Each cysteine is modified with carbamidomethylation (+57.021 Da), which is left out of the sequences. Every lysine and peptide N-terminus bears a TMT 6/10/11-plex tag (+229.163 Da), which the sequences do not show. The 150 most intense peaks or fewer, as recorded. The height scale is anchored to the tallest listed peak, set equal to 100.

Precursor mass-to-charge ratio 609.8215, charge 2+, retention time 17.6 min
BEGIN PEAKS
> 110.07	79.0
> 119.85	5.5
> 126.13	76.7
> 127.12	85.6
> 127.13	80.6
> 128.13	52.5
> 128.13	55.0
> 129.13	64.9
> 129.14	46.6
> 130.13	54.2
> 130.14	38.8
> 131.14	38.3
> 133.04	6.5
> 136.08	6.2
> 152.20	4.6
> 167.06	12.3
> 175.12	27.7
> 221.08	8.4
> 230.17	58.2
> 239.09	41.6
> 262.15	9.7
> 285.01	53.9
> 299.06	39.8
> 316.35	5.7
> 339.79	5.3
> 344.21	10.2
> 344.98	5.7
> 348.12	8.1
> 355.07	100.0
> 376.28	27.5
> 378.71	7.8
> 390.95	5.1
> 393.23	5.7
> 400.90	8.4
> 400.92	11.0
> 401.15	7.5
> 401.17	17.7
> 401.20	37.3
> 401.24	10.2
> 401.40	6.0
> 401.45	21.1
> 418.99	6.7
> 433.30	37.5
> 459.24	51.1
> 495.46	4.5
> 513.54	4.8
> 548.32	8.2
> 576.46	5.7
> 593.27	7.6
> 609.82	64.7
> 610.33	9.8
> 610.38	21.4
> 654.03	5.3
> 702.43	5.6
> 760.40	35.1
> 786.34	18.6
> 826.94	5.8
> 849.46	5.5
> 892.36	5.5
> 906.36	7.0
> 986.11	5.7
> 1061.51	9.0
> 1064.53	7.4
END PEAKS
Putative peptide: NDPDDGK
Probability correct: 0.95
Molecular formula: C45[13C]8H85N11[15N]2O19 | Calculated monoisotopic mass: 1217.6294 Da | Precursor error: -0.8 ppm | Bond coverage: 5 of 6 | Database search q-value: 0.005 | Source protein: Embigin (Emb, O88775) | Measured neutral mass: 1217.628 Da
Peak identities:
- tag reporter, 126.13
- tag reporter, 127.12
- tag reporter, 127.13
- tag reporter, 128.13
- tag reporter, 128.13
- tag reporter, 129.13
- tag reporter, 129.14
- tag reporter, 130.13
- tag reporter, 130.14
- tag reporter, 131.14
- whole tag, 230.17
- b1, 344.21
- y1, 376.28
- y2, 433.30
- b2, 459.24
- y3, 548.32
- precursor++, 609.82
- precursor++ isotope, 610.33
- y5, 760.40
- b5, 786.34

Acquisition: Biological source: Rattus norvegicus. Digest: trypsin. Fragment spectra were generated by HCD and measured on Q Exactive.